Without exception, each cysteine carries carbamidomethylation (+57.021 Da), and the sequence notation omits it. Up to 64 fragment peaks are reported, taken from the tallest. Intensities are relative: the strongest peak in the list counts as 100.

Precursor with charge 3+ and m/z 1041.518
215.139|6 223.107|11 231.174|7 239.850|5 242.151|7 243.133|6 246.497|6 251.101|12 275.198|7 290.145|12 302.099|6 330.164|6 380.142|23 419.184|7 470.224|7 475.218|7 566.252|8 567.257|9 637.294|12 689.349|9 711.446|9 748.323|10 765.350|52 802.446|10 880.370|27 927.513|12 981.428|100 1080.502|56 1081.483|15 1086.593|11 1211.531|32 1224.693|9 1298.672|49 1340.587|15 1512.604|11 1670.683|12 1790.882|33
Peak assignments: y2 +DR 290.145, y3 +E 419.184, y4 +F 566.252, y5 +A 637.294, y6 +Q 765.350, y7 +D 880.370, y8 +T 981.428, y9 +V 1080.502, y10 +M 1211.531, y11 +E 1340.587, y13 +GD 1512.604, y15 +GT 1670.683, b6 711.446, b8 +ES 927.513, y6-NH3 748.323, internal EL-CO 215.139, internal LQ 242.151, internal EL 243.133, internal GDE 302.099, internal LES 330.164, y4 isotope 567.257
Putative peptide: VKLQELESLIANLGTGDEMVTDQAFEDR as its M+1 isotope
Reliability: 90%
Chemical formula: C133H217N35O49S
Explained intensity: 65%
Source protein: Laminin subunit gamma-1 (LAMC1, P11047)
Taxon: Homo sapiens
Precursor neutral mass: 3121.532 Da (M+1 peak)

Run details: This one is from Homo sapiens. Cleavage enzyme: trypsin. Fragmentation was done with HCD.